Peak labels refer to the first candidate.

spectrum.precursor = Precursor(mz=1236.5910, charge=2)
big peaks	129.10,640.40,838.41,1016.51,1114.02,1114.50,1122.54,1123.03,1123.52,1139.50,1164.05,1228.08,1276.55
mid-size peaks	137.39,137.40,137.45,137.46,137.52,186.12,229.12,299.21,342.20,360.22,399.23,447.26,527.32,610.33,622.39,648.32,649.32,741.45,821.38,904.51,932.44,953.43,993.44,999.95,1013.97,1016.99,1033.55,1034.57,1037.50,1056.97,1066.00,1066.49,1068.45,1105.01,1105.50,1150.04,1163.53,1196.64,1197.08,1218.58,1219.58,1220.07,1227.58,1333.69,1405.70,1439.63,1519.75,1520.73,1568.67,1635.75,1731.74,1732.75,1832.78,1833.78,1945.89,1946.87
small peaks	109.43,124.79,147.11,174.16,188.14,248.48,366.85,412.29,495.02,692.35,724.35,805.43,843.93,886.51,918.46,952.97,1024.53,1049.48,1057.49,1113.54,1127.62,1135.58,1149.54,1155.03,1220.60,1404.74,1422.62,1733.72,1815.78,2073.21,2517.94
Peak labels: y1 +K 147.11, y3 +NV 360.22, y4 +S 447.26, y5 +Y 610.33, y6 +N 724.35, y7 +N 838.41, y8 +D 953.43, y9 +D 1068.45, y10 +A 1139.50, y11 +H 1276.55, y12 +Y 1439.63, y13 +E 1568.67, y14 +Y 1731.74, y15 +T 1832.78, y16 +L 1945.89, y17(2+) +K 1037.50, y18(2+) +G 1066.00, y19(2+) +I 1122.54, b2 +LD 229.12, b3 +I 342.20, b4 +G 399.23, b5 +K 527.32, b6 +L 640.40, b7 +T 741.45, b8 +Y 904.51, b9 +E 1033.55, b10 +Y 1196.64, b11 +H 1333.69, b12 +A 1404.74, b13 +D 1519.75, b18(2+) 1056.97, b19(2+) +N 1114.02, b20(2+) +V 1163.53, y1-18 129.10, y7-17 821.38, y12-17 1422.62, y15-17 1815.78, y18-17(2+) 1057.49, y19-18(2+) 1113.54, b6-18 622.39, b8-18 886.51, b19-18(2+) 1105.01, b19-17(2+) 1105.50, b20-17(2+) 1155.03, prec-18(2+) 1227.58, prec-17(2+) 1228.08, int. GK 186.12, int. IGK 299.21, int. IGKL 412.29, y18(2+) isotope 1066.49, y19(2+) isotope 1123.03, y14 isotope 1732.75, y15 isotope 1833.78
Possible sequences: {"LDIGKLTYEYHADDNNYSNVK": "99%"}
Error: +2.8 ppm; Cleavages seen: 19 of 20; Protein match: Glyceraldehyde-3-phosphate dehydrogenase, type I (Celly_0009, F0REQ2); Taxon: Cellulophaga lytica; Neutral mass: 2471.167 Da; Residues the ladder does not order: L1-D2

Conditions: Species listed for the study: Cellulophaga lytica and Pseudosulfitobacter pseudonitzschiae. Digestion was done with trypsin. Measured on Orbitrap Exploris 480 (HCD).